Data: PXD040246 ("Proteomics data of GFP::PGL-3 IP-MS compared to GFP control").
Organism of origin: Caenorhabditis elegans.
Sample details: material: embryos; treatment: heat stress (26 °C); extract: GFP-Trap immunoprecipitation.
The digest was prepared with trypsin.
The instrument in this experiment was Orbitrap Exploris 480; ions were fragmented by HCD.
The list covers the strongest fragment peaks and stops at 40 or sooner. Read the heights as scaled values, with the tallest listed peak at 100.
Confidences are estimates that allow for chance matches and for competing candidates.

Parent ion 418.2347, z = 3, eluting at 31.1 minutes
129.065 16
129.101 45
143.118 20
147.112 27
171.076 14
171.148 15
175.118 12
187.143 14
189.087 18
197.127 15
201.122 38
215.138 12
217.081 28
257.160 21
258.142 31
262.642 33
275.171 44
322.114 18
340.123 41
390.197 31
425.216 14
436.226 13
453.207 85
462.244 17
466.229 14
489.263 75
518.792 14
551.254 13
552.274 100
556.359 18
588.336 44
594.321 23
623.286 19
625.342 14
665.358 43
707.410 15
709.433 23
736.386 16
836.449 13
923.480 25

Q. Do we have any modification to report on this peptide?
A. No modification to report.

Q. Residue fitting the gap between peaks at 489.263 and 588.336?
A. A difference of 99.073 is observed; it matches valine (V), residue mass 99.068.

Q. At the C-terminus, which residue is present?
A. Lysine, i.e. K.

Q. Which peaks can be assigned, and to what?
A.
mz,ion
147.11,y(1)
275.17,y(2)
390.20,y(3)
489.26,y(4)
588.34,y(5)
340.12,b(3)
453.21,b(4)
552.27,b(5)
665.36,b(6)
129.10,y(1)-H2O
257.16,y(2)-H2O
258.14,y(2)-NH3
322.11,b(3)-H2O

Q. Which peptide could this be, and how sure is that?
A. DSHLVIVVDQK
Estimated confidence: 99%
Close rivals: n/a

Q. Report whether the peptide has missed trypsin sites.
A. No missed cleavages.

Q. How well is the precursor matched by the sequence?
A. The calculated m/z comes out at 418.2347, for an error of 0.0 ppm.